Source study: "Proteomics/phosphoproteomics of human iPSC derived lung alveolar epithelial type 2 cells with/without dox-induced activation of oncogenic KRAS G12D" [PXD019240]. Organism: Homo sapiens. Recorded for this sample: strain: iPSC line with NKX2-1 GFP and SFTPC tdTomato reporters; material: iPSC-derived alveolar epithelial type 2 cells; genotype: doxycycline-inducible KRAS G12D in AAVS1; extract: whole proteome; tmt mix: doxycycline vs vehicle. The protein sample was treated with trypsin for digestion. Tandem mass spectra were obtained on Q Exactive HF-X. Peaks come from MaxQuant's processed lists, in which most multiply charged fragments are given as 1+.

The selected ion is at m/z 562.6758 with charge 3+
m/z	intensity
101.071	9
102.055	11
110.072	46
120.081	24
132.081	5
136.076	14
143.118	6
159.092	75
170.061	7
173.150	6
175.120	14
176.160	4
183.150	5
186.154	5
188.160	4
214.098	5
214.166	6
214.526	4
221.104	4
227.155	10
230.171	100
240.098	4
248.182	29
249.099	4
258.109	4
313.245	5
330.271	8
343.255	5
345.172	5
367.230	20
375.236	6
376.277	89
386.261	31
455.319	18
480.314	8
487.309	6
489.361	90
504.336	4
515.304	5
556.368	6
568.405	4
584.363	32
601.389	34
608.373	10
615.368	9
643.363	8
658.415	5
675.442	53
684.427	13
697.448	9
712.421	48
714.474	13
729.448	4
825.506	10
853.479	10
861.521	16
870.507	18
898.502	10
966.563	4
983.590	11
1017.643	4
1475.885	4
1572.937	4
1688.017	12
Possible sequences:
1) IPK[TMT6plex]EQWWLK[TMT6plex] [99%]
Mass error: -0.9 ppm
Explained intensity: 55%
Bonds covered: 8 of 8
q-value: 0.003
Order not fixed by the main ion series: none
Peak annotations: whole tag = 230.171, y2 = 489.361, y1 = 376.277, imm. W = 159.092, y3 = 675.442, int PK[TMT6plex]EQ = 712.421, int PK[TMT6plex]E = 584.363, y4 = 861.521, imm. E = 102.055, int PK[TMT6plex]EQW = 898.502, b5 = 825.506, imm. Q = 101.071, int K[TMT6plex]EQ = 615.368, b4 = 697.448, y3-NH3 = 658.415, a2 = 183.150, y7 = 1475.885, y8 = 1572.937, b3 = 568.405